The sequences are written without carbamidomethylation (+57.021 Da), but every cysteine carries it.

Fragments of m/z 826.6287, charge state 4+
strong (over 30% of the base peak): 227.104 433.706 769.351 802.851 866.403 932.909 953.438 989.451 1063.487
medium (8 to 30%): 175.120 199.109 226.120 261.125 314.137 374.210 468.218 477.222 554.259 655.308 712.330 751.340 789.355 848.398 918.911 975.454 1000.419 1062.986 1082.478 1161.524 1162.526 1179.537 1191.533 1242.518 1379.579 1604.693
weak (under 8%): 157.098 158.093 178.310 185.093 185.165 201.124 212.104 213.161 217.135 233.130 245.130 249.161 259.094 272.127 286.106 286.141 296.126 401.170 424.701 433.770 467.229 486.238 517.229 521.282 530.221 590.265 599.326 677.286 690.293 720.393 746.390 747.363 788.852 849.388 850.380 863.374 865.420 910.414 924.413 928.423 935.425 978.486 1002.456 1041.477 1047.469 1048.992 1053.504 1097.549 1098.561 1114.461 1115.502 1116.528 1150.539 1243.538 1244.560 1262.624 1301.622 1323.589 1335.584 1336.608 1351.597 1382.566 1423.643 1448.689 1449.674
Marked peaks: 175.12 [y1 +R]; 467.23 [y3 +YE]; 554.26 [y4 +S]; 655.31 [y5 +T]; 712.33 [y6 +G]; 769.35 [y7 +G]; 866.40 [y8 +P]; 433.71 [y8^2]; 953.44 [y9 +S]; 477.22 [y9^2]; 1082.48 [y10 +E]; 1179.54 [y11 +P]; 590.27 [y11^2]; 272.13 [b3 +AAE]; 401.17 [b4 +E]; 677.29 [b6 +EF]; 1000.42 [b8 +WH]; 1114.46 [b9 +N]; 1242.52 [b10 +Q]; 1379.58 [b11 +H]; 690.29 [b11^2]; 1604.69 [b13 +PQ]; 802.85 [b13^2]; 932.91 [b15^2 +PY]; 989.45 [b16^2 +I]; 1062.99 [b17^2 +F]; 158.09 [y1-NH3]; 751.34 [y7-H2O]; 848.40 [y8-H2O]; 424.70 [y8-H2O^2]; 935.43 [y9-H2O]; 468.22 [y9-H2O^2]; 1161.52 [y11-H2O]; 157.10 [int SP-CO]; 185.09 [int SP]; 199.11 [int PE-CO]; 212.10 [int PGG]; 217.14 [int FP-CO]; 226.12 [int PQ]; 227.10 [int PE]; 233.13 [int PY-CO]; 245.13 [int FP]; 259.09 [int EE]; 261.13 [int PY]; 296.13 [int PES-H2O]; 314.14 [int PES]; 374.21 [int PYI]; 486.24 [int PQPY]; 517.23 [int HNQH]; 521.28 [int PYIF]; 746.39 [int PQPYIF]; 1063.49 [b17^2+i]; 1162.53 [y11-H2O+i]
Top candidate: AAEEEFWHNQHPQPYIFPESPGGTSYER, 0.99
PTMs: none; Chemical formula: C150H203N39O47; Theoretical neutral mass: 3302.4694 Da; Precursor error: +4.9 ppm; Backbone bonds with an ion: 20 of 27; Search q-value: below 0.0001

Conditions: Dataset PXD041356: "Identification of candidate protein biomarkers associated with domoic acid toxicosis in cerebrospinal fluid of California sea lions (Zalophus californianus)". The sample analysed here came from Zalophus californianus. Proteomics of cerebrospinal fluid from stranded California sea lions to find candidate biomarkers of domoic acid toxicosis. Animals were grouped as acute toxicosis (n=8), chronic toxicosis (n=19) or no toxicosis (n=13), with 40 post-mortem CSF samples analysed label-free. The sample: material: cerebrospinal fluid; setting: stranded animals in rehabilitation, collected post-mortem. The proteins were cleaved with trypsin. Tandem mass spectra were obtained on Orbitrap Fusion Lumos.